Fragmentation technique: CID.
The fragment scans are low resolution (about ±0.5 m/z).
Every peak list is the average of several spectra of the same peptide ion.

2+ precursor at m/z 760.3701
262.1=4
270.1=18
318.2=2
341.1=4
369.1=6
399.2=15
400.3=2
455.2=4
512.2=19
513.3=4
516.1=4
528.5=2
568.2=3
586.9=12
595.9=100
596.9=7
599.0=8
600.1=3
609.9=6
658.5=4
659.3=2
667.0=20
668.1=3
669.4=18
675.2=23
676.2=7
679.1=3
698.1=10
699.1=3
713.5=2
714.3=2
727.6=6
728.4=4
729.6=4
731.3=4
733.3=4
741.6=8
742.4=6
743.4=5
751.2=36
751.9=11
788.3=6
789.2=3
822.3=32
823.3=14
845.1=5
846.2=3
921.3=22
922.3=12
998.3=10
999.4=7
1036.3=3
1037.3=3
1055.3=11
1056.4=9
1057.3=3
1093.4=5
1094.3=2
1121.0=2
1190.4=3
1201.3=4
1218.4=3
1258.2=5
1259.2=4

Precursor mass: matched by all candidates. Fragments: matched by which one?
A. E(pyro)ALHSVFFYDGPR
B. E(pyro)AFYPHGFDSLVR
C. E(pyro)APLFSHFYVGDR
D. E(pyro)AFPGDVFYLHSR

The answer is D.

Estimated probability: 99%
What each peak is: 262.1 (y2) | 399.2 (y3) | 512.2 (y4) | 675.2 (y5) | 822.3 (y6) | 921.3 (y7) | 1036.3 (y8) | 1190.4 (y10) | 595.9 (y10(2+)) | 669.4 (y11(2+)) | 599.0 (b6) | 698.1 (b7) | 845.1 (b8) | 586.9 (y10-18(2+)) | 751.2 (precursor-18(2+)) | 400.3 (y3 iso1) | 513.3 (y4 iso1) | 600.1 (b6 iso1) | 676.2 (y5 iso1) | 699.1 (b7 iso1) | 823.3 (y6 iso1) | 846.2 (b8 iso1) | 922.3 (y7 iso1)